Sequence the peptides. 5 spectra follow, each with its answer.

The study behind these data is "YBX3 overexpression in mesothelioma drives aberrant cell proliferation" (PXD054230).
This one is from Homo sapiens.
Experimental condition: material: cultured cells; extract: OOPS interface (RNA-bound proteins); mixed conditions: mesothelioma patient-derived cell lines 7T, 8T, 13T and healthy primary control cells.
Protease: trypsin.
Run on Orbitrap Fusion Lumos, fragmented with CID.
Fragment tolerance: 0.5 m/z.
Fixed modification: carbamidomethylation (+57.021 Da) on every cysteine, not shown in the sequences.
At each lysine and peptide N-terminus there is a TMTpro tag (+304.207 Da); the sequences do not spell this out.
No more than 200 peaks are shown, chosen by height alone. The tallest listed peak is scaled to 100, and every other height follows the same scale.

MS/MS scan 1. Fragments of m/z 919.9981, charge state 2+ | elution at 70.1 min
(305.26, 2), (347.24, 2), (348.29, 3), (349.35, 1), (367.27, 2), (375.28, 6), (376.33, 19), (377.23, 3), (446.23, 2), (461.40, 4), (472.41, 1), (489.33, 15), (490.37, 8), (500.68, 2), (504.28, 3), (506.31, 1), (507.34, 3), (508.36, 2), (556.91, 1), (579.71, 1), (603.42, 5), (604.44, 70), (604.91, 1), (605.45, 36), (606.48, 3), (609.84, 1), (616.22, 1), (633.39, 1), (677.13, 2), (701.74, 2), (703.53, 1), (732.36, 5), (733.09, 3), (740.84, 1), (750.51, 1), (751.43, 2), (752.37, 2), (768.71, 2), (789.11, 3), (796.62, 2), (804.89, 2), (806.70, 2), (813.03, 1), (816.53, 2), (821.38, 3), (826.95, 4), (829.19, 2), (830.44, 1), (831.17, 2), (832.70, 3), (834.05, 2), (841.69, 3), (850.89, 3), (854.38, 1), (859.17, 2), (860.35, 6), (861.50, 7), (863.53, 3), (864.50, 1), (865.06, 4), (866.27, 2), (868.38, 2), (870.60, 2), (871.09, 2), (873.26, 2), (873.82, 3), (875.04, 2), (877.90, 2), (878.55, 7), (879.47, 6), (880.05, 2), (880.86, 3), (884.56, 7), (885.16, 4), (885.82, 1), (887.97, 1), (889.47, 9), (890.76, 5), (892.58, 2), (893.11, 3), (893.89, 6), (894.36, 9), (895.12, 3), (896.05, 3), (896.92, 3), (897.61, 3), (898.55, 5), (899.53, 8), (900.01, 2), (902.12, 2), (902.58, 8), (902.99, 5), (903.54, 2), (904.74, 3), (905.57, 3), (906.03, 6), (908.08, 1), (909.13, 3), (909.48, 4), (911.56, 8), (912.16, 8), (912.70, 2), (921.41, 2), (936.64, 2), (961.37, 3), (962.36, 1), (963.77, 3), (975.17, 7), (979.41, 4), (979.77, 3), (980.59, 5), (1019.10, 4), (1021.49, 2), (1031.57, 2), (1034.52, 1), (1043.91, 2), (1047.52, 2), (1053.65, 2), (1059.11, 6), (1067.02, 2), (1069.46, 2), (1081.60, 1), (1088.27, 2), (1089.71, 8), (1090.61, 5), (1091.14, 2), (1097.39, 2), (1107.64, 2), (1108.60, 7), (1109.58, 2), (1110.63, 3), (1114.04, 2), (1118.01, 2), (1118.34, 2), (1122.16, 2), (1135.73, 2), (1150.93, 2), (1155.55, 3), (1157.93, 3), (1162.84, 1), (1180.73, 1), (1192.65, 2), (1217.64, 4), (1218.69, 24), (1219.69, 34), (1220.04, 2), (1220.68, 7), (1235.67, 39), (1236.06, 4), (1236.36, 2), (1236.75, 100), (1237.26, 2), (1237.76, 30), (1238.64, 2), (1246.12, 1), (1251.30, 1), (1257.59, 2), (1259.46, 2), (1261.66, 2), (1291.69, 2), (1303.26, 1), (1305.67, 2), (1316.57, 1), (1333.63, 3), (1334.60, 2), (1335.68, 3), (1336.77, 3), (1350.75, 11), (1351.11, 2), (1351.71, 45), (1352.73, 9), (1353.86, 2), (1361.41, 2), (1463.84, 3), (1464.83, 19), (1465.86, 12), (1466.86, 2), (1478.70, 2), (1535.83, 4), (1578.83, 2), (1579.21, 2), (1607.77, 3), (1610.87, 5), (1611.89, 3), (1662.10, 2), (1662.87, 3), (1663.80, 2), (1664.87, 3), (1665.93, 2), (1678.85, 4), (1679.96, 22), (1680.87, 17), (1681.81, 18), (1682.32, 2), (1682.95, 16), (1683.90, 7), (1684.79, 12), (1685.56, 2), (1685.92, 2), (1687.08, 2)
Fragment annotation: 1236.75 b_9, 604.44 b_3, 1235.67 y_11, 1219.69 b_9-NH3, 1218.69 b_9-H2O or y_11-NH3, 376.33 b_1, 1464.83 b_11, 489.33 b_2, 1465.86 b_11 13C, 1350.75 y_12, 1089.71 b_8, 861.50 y_8-NH3, 878.55 y_8, 375.28 y_3, 603.42 y_5, 461.40 a_2, 1217.64 y_11-H2O, 1463.84 y_13, 1664.87 b_13, 348.29 a_1, 504.28 y_4, 377.23 b_1 13C, 1665.93 b_13 13C
Top candidate: AIN(deam)QQTGAFVEISR
Probability: 0.99
Bonds covered: 9 of 13
Protein: Far upstream element-binding protein 2 (KHSRP, Q92945)
Position in protein: 449-462

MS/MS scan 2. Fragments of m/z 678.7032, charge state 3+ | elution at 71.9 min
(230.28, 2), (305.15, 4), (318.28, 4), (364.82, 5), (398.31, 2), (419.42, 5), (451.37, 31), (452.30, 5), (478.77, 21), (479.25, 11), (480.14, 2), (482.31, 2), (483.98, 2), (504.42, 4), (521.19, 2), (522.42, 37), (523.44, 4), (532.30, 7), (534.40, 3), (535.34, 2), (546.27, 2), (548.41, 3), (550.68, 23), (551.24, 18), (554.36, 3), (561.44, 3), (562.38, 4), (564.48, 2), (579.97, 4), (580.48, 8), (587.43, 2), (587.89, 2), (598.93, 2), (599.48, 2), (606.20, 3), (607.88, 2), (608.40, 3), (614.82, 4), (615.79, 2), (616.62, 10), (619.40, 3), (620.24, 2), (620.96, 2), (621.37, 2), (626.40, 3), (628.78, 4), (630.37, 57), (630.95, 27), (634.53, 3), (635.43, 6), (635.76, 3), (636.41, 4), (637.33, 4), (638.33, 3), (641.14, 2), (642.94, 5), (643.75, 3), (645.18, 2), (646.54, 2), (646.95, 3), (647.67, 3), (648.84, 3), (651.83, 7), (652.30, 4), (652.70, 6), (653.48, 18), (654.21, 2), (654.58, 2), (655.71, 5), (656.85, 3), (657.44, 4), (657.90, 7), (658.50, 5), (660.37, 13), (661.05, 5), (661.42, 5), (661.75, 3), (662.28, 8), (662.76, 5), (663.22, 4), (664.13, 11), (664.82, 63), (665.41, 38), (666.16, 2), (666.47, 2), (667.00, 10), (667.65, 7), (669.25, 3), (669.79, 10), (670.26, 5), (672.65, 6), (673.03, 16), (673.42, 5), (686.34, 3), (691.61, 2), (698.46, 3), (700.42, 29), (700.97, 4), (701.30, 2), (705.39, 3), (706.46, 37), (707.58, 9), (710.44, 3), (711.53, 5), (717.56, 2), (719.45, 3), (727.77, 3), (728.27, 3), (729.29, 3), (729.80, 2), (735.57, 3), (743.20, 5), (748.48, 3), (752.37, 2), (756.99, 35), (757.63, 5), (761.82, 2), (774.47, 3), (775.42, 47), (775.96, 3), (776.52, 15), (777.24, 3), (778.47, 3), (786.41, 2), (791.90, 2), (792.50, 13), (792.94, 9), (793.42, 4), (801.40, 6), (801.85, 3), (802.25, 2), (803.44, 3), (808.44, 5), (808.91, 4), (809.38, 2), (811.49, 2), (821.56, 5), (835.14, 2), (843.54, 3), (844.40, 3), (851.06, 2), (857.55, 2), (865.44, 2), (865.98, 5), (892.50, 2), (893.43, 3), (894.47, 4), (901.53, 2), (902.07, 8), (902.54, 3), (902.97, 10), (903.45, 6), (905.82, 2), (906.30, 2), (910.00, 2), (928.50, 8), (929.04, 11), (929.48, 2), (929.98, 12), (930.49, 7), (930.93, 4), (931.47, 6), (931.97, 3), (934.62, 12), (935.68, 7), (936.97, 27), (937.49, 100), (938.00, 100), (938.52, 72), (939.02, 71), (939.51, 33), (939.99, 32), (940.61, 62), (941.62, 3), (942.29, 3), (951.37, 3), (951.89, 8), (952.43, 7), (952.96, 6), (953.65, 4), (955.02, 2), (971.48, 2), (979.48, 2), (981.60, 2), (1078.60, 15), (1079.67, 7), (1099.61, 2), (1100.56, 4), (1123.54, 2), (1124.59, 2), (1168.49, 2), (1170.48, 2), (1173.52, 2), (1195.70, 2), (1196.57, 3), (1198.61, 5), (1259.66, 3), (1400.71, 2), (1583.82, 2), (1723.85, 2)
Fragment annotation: 664.82 b_9++, 630.37 y_9++, 775.42 b_4, 706.46 y_4, 522.42 y_2, 756.99 b_11++, 451.37 y_1, 700.42 b_10++, 550.68 b_7++, 673.03 p-H2O+++, 660.37 b_3, 792.50 b_12++, 934.62 y_6, 707.58 y_4 13C, 935.68 y_6 13C, 532.30 b_2, 635.43 y_3, 821.56 y_5, 419.42 b_1, 452.30 y_1 13C, 523.44 y_2 13C, 1100.56 b_7, 1259.66 y_9, 1583.82 b_12
Top candidate: NIQDTSDLDAIAK with a sodium ion in place of a proton (+21.982 Da); the site is not settled
Probability: 0.90
Protein: Constitutive coactivator of PPAR-gamma-like protein 1 (FAM120A, Q9NZB2)
Position in protein: 292-304

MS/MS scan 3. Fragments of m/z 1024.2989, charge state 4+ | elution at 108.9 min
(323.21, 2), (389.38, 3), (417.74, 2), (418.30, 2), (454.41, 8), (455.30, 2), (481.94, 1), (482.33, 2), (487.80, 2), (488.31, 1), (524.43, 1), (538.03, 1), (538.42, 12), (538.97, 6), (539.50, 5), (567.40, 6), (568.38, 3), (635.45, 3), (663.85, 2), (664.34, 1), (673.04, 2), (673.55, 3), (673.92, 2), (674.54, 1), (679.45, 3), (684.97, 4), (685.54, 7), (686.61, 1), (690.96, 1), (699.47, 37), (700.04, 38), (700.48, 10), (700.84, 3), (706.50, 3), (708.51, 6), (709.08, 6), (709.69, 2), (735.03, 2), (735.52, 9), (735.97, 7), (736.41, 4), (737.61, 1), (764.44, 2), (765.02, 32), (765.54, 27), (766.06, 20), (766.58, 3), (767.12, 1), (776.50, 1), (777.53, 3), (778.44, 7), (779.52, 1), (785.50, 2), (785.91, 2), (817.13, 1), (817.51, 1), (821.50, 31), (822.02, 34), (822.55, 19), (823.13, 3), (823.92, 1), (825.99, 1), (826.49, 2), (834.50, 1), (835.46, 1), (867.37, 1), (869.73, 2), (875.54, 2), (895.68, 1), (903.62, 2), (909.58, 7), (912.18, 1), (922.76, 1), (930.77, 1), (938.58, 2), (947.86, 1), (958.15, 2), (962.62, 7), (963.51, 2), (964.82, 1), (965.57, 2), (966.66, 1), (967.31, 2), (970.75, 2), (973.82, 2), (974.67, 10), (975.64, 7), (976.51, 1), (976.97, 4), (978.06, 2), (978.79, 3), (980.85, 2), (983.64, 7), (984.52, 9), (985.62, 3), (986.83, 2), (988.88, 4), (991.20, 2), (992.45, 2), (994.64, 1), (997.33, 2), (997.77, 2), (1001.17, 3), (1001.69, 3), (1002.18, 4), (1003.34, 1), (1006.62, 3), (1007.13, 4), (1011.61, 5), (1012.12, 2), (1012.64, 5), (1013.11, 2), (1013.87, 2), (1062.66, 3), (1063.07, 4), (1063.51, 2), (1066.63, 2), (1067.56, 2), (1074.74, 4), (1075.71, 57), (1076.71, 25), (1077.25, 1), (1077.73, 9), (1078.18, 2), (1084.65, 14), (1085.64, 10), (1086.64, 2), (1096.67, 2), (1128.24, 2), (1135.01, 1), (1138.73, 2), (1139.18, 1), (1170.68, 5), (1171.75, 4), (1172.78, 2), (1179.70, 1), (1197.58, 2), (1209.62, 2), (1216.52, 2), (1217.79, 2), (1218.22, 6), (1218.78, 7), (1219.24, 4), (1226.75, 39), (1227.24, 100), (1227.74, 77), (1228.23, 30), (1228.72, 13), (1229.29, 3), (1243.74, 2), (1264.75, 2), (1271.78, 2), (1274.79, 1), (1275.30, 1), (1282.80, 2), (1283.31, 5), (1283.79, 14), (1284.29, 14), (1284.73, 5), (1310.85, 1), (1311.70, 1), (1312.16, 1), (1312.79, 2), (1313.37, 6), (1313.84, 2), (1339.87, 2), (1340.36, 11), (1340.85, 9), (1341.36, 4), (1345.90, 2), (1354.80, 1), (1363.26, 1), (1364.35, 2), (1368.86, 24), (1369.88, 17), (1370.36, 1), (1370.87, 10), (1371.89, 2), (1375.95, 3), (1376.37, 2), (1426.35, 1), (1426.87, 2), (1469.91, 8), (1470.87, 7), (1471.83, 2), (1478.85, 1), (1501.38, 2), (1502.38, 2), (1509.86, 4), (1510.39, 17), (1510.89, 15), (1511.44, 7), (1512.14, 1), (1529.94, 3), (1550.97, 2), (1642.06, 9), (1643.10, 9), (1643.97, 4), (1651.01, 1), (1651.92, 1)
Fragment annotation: 1227.74 b_22++, 1075.71 b_8, 1226.75 y_24++, 765.02 b_13++, 821.50 b_14++, 1076.71 b_8 13C, 1368.86 y_13, 1369.88 y_13 13C, 1510.89 b_28++ or b_13-H2O, 538.42 b_8++, 974.67 y_9, 1642.06 b_14, 735.52 y_14++, 1643.10 b_14 13C, 1469.91 y_14, 962.62 b_7, 975.64 y_9 13C, 1470.87 y_14 13C, 778.44 y_7, 1283.31 y_25++, 1170.68 y_11, 1011.61 y_20++, 1509.86 y_30++, 1171.75 y_11 13C, 679.45 y_6, 777.53 b_5, 635.45 b_3, 706.50 b_4, 1339.87 y_26++, 963.51 b_7 13C, 779.52 y_7 13C
Top candidate: AMQAAGQIPATALLPTMTPDGLAVTPTPVPVVGSQMTR as its M+1 isotope
Probability: 0.90
Bonds covered: 16 of 37
Protein: Splicing factor U2AF 65 kDa subunit (U2AF2, P26368)
Position in protein: 109-146

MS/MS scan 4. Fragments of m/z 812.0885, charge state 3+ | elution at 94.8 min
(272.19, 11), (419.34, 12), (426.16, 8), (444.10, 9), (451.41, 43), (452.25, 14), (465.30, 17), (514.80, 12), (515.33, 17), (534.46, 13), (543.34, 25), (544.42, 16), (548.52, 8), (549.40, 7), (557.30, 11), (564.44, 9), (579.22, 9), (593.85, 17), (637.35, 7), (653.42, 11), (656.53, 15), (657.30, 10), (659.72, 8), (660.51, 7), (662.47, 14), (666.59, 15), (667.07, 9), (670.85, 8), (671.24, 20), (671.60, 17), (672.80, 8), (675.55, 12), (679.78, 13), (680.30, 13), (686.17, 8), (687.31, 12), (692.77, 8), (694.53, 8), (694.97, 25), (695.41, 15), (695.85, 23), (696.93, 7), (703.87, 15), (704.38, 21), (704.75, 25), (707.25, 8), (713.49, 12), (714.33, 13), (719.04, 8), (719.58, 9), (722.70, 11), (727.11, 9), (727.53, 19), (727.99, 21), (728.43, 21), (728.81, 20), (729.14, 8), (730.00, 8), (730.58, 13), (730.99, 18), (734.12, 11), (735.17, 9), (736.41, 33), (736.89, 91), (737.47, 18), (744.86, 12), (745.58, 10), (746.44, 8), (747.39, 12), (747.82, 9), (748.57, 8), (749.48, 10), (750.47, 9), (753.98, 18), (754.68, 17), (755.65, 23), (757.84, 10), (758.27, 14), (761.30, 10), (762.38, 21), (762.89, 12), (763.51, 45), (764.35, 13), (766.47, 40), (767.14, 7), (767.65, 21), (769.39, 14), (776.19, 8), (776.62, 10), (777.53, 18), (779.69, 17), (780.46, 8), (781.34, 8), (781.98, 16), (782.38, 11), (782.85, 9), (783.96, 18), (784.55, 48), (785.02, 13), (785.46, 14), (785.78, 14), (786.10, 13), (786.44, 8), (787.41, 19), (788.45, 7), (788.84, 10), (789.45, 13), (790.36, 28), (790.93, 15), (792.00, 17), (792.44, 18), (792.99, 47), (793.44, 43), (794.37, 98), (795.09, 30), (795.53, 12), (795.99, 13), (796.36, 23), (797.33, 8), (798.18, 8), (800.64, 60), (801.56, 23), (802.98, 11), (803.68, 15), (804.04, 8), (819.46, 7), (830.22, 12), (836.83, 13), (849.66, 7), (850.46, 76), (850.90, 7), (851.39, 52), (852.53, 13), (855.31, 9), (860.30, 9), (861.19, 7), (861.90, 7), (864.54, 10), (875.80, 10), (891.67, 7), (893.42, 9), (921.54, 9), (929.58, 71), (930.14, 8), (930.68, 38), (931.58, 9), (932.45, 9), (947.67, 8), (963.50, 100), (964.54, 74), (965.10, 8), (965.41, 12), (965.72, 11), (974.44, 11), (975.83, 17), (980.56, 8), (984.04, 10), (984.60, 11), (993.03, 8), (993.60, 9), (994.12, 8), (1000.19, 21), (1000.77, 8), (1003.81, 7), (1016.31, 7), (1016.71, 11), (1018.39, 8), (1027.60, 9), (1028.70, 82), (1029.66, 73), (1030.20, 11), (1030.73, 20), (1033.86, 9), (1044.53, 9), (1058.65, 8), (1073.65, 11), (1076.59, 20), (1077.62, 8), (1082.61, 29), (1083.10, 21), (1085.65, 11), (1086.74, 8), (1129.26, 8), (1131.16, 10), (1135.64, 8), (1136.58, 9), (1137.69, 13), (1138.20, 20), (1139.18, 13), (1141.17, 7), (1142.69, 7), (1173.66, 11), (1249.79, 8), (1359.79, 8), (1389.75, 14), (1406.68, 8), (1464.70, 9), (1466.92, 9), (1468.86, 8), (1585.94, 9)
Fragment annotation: 963.50 y_8, 736.89 b_11++, 1028.70 b_6, 850.46 y_7, 964.54 y_8 13C, 929.58 b_5, 792.99 b_12++, 763.51 y_6, 766.47 b_4, 1076.59 y_9, 703.87 y_13++, 662.47 y_5, 764.35 y_6 13C, 419.34 y_3, 675.55 y_12++, 272.19 y_2, 1085.65 b_7, 653.42 b_3, 749.48 b_4-NH3, 1406.68 y_13, 1077.62 y_9 13C, 1086.74 b_7 13C, 1058.65 y_9-H2O, 891.67 y_16++
Top candidate: FSNLYVGTN(deam)GIISTQDFPR
Probability: 0.90
Bonds covered: 12 of 18
Protein: Nidogen-2 (NID2, Q14112)
Position in protein: 72-90

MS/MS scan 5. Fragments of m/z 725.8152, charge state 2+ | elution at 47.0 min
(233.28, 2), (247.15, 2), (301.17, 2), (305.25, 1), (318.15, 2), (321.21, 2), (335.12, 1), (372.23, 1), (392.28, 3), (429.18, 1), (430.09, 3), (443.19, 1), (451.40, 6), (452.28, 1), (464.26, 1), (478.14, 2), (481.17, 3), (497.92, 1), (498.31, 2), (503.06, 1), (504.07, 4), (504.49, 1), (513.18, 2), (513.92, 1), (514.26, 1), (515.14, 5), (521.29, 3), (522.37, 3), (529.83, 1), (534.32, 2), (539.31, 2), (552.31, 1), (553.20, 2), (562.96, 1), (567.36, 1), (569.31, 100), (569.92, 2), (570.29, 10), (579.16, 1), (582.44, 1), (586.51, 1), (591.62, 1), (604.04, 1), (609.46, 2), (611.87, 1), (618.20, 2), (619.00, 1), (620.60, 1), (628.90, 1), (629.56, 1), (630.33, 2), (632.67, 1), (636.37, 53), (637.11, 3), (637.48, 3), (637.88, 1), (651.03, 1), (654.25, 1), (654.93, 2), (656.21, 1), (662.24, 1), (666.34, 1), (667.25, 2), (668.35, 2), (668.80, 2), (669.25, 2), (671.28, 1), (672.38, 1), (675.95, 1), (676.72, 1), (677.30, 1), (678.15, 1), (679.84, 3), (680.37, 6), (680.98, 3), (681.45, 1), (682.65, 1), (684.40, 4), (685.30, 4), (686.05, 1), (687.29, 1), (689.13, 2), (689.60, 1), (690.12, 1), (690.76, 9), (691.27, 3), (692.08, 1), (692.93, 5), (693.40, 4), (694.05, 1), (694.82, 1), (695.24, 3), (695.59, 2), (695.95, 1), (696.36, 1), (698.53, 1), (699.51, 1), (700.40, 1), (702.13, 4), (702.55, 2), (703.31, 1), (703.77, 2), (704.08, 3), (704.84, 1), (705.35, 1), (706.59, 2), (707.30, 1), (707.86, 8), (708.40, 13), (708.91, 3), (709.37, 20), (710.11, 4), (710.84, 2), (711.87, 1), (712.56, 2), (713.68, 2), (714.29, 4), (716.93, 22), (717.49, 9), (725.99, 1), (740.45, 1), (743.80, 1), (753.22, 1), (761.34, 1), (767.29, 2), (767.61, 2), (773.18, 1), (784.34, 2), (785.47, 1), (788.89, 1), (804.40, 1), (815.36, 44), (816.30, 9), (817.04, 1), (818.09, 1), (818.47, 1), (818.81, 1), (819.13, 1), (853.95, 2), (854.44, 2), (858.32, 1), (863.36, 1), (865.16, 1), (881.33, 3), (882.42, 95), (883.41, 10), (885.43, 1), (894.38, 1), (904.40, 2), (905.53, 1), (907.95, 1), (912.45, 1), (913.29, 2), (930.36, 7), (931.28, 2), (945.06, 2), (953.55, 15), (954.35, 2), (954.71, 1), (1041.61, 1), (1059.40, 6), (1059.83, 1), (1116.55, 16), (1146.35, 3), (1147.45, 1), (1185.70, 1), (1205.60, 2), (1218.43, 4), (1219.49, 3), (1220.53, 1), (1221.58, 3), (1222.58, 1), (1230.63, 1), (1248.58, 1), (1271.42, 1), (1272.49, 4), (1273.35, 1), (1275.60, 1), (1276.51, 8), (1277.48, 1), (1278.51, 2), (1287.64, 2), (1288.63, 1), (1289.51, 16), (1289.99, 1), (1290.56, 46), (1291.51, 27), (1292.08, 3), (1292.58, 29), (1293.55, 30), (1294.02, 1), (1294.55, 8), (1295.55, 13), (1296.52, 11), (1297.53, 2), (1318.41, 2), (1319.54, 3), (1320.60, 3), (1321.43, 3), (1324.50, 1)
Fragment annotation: 569.31 y_4, 882.42 b_5, 636.37 b_3, 815.36 y_6, 716.93 p-H2O++, 1116.55 b_7, 953.55 b_6, 883.41 b_5 13C, 816.30 y_6 13C, 1276.51 b_8, 930.36 y_7, 1059.40 y_8, 684.40 y_5, 481.17 y_3-NH3, 521.29 b_2, 392.28 b_1, 498.31 y_3, 318.15 y_2-NH3, 767.29 b_4, 954.35 b_6 13C, 931.28 y_7 13C, 1277.48 b_8 13C
Top candidate: SEDMDAYCR
Probability: 0.99
Bonds covered: 8 of 8
Protein: Integrin beta-1 (ITGB1, P05556)
Position in protein: 509-517